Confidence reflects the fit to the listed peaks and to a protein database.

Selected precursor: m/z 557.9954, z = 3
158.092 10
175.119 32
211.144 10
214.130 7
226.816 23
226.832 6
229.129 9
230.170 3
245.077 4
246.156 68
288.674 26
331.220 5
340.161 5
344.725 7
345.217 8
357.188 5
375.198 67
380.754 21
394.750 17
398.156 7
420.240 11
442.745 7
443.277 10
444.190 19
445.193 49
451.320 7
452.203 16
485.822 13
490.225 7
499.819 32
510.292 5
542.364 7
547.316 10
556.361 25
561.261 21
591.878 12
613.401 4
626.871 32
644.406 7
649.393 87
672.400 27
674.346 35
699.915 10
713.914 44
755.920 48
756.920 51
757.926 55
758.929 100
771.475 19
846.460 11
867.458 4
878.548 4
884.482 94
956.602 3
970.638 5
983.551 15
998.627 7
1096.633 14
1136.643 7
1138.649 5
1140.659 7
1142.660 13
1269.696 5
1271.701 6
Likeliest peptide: [+304.2071]-DRLVPIIADEAR
Match confidence: 0.99
PTMs: a TMTpro tag on the N-terminus; Formula: C67[13C]7H127N19[15N]2O22; Monoisotopic mass: 1670.9640 Da; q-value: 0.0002
Annotated peaks: y8 at 884.482; b9++ at 649.393; y2 at 246.156; y3 at 375.198; b10++ at 713.914; y6 at 674.346; b6++ at 499.819; y1 at 175.119; y11++ at 626.871; b3-NH3 at 672.400; b2++ at 288.674; b7++ at 556.361; y5 at 561.261; b4++ at 394.750; y9 at 983.551; y10 at 1096.633; b8++ at 591.878; b1 at 420.240; y1-NH3 at 158.092; int. PI at 211.144; b5++ at 443.277; y2-NH3 at 229.129; b3++ at 345.217; b6 at 998.627; y4 at 490.225; y8++ at 442.745; y3-H2O at 357.188; int. PIIAD at 510.292; a6 at 970.638; int. DE at 245.077; y8-NH3 at 867.458

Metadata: The protein sample was treated with trypsin for digestion. Which instrument? Orbitrap Fusion Lumos.